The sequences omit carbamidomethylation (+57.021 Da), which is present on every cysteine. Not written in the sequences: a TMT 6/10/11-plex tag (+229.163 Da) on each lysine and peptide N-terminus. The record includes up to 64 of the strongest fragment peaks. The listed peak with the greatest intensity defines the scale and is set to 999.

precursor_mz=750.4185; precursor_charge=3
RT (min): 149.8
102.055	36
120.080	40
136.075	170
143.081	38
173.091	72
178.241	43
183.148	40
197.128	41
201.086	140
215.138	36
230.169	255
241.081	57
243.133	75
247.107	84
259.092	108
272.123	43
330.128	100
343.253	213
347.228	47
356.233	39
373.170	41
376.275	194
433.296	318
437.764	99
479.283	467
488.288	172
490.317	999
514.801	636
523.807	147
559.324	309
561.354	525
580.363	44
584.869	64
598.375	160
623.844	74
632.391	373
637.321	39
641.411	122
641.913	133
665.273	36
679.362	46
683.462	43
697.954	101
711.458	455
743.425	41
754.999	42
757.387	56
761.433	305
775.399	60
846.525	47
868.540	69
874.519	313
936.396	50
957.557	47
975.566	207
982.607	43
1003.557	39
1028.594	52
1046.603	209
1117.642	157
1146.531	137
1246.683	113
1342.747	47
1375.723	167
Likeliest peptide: LPGTIYTAAEEIEAAGGK
ID confidence: confident
Calculated monoisotopic mass: 2248.2357 Da | Share of listed intensity explained: 67% | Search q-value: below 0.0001 | Protein: Hydroxysteroid dehydrogenase-like protein 2 (HSDL2, A0ABI7WWQ2) | Protein's organism: Felis catus | Measured neutral mass: 2248.234 Da
Assignments:
102.055 immonium E
136.075 immonium Y
143.081 int AA
173.091 int TA
197.128 int TI-H2O
201.086 int AE
215.138 int TI
230.169 cleaved tag
241.081 int EE-H2O
243.133 int EI
259.092 int EE
272.123 int AAE
330.128 int AEE
343.253 b1
373.170 int TAAE
376.275 y1
433.296 y2
437.764 y7++
490.317 y3
561.354 y4
580.363 b4-H2O
598.375 b4
632.391 y5
679.362 y12-H2O++
683.462 a5
711.458 b5
743.425 y6-H2O
761.433 y6
846.525 a6
874.519 b6
957.557 b7-H2O
975.566 b7
1003.557 y8
1028.594 b8-H2O
1046.603 b8
1117.642 b9
1246.683 b10
1375.723 b11

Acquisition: The origin of the sample is Felis catus. Sample details: material: kidney cortex. Enzyme used for proteolysis: trypsin. Acquisition was done on Orbitrap Fusion Lumos.